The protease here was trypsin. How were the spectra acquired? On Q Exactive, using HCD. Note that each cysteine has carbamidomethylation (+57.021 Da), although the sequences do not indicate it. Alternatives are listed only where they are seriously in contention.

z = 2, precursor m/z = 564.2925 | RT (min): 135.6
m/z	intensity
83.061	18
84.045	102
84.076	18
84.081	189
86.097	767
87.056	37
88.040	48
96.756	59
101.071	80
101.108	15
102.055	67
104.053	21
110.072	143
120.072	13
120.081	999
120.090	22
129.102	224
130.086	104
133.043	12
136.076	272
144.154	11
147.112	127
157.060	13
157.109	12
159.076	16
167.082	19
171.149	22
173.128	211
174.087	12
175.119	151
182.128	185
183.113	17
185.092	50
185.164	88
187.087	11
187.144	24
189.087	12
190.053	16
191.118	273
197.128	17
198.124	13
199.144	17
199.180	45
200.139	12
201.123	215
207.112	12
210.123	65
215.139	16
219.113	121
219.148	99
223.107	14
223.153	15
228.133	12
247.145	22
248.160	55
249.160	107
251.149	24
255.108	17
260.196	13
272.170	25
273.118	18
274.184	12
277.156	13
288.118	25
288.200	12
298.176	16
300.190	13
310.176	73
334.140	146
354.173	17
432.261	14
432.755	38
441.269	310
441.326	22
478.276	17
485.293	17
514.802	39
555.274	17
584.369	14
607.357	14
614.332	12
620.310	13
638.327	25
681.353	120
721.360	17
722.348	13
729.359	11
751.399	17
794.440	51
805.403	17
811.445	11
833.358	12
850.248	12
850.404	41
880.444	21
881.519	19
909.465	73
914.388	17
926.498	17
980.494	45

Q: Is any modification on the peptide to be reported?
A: None.

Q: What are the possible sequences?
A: FADIGNTVYK [99%]

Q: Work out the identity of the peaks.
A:
- 84.081: imm K-NH3
- 86.097: imm L/I
- 87.056: imm N
- 88.040: imm D
- 101.108: imm K
- 120.081: imm F
- 129.102: y1-H2O+
- 130.086: y1-NH3+
- 136.076: imm Y
- 147.112: y1+
- 173.128: internal-TV-CO
- 183.113: internal-TV-H2O
- 191.118: a2+
- 201.123: internal-TV
- 219.113: b2+
- 255.108: internal-GNT-H2O
- 273.118: internal-GNT
- 310.176: y2+
- 334.140: b3+
- 681.353: y6+
- 794.440: y7+
- 909.465: y8+
- 980.494: y9+

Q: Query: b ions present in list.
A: b2 and b3.

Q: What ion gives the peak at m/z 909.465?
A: The annotation at m/z 909.465 is y8+, which stands for the last 8 residues (DIGNTVYK), charge 1+.

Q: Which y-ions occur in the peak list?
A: y1, y2, y6, y7, y8 and y9.

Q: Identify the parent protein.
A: Uridine 5'-monophosphate synthase (TRIADDRAFT_51535, B3RJP1, Trichoplax adhaerens), residues 318 to 327.